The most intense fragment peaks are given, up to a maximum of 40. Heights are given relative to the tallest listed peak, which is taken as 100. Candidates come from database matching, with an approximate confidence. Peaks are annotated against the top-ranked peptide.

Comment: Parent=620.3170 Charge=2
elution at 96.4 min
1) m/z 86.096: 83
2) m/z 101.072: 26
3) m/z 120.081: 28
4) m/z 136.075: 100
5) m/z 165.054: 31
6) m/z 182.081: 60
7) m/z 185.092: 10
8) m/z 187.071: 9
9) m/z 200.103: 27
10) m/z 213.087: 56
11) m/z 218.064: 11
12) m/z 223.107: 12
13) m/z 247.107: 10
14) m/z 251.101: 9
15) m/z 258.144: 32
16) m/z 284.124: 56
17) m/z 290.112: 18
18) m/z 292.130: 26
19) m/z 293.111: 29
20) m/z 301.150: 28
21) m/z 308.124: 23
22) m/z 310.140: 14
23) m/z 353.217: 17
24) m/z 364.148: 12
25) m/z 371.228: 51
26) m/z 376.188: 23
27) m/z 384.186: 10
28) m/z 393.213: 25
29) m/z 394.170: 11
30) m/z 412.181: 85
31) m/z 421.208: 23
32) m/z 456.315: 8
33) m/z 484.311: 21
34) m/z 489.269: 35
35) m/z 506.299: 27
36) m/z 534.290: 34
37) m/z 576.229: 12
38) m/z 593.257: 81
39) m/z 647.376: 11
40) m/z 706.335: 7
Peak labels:
imm L/I: 86.096
imm Q: 101.072
imm Y: 136.075
y1: 182.081
int. PD-CO: 185.092
int. DA: 187.071
int. AQ: 200.103
int. PD: 213.087
a2: 223.107
b2: 251.101
int. SGL: 258.144
int. PDA: 284.124
b3-H2O: 290.112
y2-H2O: 292.130
y2-NH3: 293.111
b3: 308.124
y2: 310.140
y3-NH3: 364.148
int. SGLL: 371.228
a4: 393.213
int. PDAQ: 412.181
b4: 421.208
a5: 506.299
b5: 534.290
y5-NH3: 576.229
y5: 593.257
b6: 647.376
y6: 706.335
Peptide call: YSGLLLPDAQY (confidence 99%)
Modifications: none | Molecular formula: C58H86N12O18 | Matched intensity: 81% | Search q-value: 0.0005 | Precursor neutral mass: 1238.619 Da | Order not fixed by the main ion series: Y1-S2, P7-A9

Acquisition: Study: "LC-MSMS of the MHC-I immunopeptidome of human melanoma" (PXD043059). Sample species: Homo sapiens. Protease treatment was omitted before the peptides were measured. Data acquired on orbitrap.